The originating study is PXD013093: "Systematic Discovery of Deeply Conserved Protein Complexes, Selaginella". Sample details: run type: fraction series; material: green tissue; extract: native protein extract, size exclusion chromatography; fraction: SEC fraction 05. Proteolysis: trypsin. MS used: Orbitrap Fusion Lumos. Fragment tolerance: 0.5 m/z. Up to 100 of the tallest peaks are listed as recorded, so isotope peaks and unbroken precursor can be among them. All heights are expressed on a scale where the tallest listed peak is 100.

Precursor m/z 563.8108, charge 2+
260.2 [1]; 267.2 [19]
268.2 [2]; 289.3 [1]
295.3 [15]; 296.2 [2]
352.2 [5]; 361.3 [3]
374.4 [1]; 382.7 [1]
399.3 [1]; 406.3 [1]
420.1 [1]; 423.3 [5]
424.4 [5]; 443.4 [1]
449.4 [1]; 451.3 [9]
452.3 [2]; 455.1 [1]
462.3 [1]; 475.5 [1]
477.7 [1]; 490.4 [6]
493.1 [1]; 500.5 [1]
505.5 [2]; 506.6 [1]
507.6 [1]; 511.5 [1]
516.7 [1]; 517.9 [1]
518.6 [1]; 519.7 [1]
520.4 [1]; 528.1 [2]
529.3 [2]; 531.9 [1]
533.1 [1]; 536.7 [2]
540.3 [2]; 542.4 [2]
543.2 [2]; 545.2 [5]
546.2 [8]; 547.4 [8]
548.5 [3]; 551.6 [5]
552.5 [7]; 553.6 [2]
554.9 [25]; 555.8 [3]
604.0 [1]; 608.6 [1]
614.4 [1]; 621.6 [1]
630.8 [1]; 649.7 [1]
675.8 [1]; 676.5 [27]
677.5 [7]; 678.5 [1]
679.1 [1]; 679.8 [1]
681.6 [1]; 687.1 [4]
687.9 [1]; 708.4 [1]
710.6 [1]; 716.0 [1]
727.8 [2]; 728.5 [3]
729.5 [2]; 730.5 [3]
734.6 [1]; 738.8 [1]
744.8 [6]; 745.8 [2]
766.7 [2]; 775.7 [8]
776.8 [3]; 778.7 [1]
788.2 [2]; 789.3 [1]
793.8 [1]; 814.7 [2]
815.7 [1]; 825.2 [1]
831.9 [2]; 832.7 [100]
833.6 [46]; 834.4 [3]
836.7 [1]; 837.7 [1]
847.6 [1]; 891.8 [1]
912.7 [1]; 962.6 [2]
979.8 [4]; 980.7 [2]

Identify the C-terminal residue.
It is lysine (K).

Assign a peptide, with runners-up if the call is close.
  FFGVDTVTLK | 99%

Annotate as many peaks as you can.
a2 267.2 | b2 295.3 | b3 352.2 | y3 361.3 | a4 423.3 | b4 451.3 | b4 M+1 452.3 | y9²⁺ 490.4 | precursor-H2O²⁺ 554.9 | y6 676.5 | y6 M+1 677.5 | y7 775.7 | y7 M+1 776.8 | y8 832.7 | y8 M+1 833.6 | y9 979.8

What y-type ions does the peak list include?
y3, y6, y7, y8 and y9.

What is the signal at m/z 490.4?
Assignment for m/z 490.4: y9²⁺, i.e. the last 9 residues (FGVDTVTLK), charge 2+.